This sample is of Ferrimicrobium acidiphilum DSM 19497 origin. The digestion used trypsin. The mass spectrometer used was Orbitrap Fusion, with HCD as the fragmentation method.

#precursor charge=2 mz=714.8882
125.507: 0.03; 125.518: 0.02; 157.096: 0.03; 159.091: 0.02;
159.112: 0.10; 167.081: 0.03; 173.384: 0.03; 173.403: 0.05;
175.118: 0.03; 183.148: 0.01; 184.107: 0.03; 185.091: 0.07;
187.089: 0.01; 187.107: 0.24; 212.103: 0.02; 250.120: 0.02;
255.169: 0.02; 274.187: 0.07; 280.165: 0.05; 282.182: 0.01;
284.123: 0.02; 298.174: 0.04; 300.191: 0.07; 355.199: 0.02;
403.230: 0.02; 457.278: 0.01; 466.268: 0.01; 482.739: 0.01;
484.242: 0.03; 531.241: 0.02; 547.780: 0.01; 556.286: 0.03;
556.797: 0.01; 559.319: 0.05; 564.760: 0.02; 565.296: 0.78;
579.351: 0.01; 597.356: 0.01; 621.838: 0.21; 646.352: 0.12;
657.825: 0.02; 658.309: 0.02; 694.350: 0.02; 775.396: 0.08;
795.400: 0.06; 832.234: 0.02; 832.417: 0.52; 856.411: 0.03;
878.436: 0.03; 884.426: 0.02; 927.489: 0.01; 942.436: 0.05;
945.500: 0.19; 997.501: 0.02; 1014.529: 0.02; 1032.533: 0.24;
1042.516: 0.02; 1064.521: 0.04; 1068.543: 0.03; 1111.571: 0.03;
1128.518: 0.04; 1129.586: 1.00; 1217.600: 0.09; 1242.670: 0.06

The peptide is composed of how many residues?
Peptide length = 14 residues.

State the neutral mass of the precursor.
First m/z − 1.00728, then × 2: 1427.762 Da.

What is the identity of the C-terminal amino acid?
The residue is arginine (R).

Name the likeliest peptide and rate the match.
SVLPSLGESGVEVR, probability 99%

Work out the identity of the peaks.
mz,ion
175.118,y1
274.187,y2
403.230,y3
559.319,y5
646.352,y6
775.396,y7
832.417,y8
945.500,y9
1032.533,y10
1129.586,y11
565.296,y11++
1242.670,y12
621.838,y12++
187.107,b2
300.191,b3
597.356,b6
1014.529,y10-H2O
1111.571,y11-H2O
556.286,y11-H2O++
282.182,b3-H2O
466.268,b5-H2O
579.351,b6-H2O
159.112,a2
157.096,int. GV
167.081,int. PS-H2O
185.091,int. PS
280.165,int. LPS-H2O
298.174,int. LPS
355.199,int. PSLG
484.242,int. PSLGE